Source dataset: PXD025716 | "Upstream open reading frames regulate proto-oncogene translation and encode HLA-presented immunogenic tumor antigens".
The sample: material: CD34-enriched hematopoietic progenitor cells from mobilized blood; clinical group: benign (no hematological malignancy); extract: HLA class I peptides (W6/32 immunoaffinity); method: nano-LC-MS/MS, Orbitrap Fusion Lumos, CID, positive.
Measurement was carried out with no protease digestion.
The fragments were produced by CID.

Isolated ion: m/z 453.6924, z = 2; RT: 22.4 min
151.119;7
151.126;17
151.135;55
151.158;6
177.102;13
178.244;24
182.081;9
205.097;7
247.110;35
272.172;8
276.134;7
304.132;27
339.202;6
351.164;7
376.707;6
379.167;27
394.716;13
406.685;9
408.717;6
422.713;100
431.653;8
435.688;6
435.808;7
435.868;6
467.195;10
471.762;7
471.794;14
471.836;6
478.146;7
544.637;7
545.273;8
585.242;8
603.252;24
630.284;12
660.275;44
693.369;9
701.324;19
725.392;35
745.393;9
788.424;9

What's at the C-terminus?
Methionine, written M.

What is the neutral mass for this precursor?
By the relation M = (m/z − 1.00728) × 2, M is 905.370 Da.

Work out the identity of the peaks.
247.110 → y(2) +PM
304.132 → y(3) +G
467.195 → y(4) +Y
603.252 → b(5)
660.275 → b(6) +G
379.167 → b(7)²⁺ +P
585.242 → b(5)-H2O

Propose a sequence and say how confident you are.
HQSSYGPM (near certain, 98%)

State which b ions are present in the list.
b5, b6 and b7.

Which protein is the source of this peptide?
Heterogeneous nuclear ribonucleoprotein A0 (HNRNPA0, Q13151), residues 261 to 268.

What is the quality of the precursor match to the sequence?
Referenced to the computed m/z of 453.6924, the error is +0.1 ppm.